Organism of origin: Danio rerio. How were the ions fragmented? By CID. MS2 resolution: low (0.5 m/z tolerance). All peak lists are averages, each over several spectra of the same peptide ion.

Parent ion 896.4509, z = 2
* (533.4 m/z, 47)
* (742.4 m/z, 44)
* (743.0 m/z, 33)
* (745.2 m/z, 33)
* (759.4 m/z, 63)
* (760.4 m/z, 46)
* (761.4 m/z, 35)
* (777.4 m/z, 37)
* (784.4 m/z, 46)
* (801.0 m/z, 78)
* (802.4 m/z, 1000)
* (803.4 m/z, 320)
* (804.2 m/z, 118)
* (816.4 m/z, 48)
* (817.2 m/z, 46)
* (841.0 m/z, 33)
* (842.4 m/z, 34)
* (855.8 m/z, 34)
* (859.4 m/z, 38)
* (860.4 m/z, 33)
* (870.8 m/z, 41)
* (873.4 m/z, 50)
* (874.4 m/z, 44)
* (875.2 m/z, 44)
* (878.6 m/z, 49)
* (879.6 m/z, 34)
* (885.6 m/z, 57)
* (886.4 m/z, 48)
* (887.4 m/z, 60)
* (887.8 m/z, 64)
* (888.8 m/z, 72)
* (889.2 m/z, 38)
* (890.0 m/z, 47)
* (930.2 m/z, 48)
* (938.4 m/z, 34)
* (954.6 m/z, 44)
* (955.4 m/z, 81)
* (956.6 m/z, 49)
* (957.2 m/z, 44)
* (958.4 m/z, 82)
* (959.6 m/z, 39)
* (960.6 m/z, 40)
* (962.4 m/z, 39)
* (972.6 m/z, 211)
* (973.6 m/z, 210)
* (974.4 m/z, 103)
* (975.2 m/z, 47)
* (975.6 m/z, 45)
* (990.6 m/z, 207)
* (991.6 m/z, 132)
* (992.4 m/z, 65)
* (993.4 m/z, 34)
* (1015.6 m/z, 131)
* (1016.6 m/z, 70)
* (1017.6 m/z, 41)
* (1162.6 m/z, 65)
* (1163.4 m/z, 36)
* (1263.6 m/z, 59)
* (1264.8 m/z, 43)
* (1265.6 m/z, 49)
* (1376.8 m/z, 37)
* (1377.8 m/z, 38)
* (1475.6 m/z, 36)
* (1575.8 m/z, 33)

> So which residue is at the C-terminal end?
Lysine, K.

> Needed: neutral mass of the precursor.
A neutral mass of 1790.887 Da follows from (m/z − 1.00728) × 2.

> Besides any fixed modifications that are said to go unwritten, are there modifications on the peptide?
No, none.

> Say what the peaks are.
* 533.4 = y5
* 802.4 = y8 +PGD
* 958.4 = y10 +GV
* 1015.6 = y11 +G
* 1162.6 = y12 +F
* 1263.6 = y13 +T
* 1376.8 = y14 +L
* 777.4 = b7
* 990.6 = b10 +GGV
* 1475.6 = b15
* 784.4 = y8-H2O
* 759.4 = b7-H2O
* 816.4 = b8-H2O
* 873.4 = b9-H2O
* 972.6 = b10-H2O
* 803.4 = y8 isotope
* 959.6 = y10 isotope
* 991.6 = b10 isotope
* 1016.6 = y11 isotope
* 1163.4 = y12 isotope
* 1377.8 = y14 isotope

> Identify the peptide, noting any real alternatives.
NGMLLTFGGVPGDSEVAK
Est. probability: 99%

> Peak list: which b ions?
b7, b10 and b15.

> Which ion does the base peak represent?
m/z 802.4 is identified as y8, representing the last 8 residues (PGDSEVAK), charge 1+.

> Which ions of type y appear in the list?
y5, y8, y10, y11, y12, y13 and y14.

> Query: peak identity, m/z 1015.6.
Peak m/z 1015.6 -> y11: the last 11 residues (GGVPGDSEVAK), charge 1+.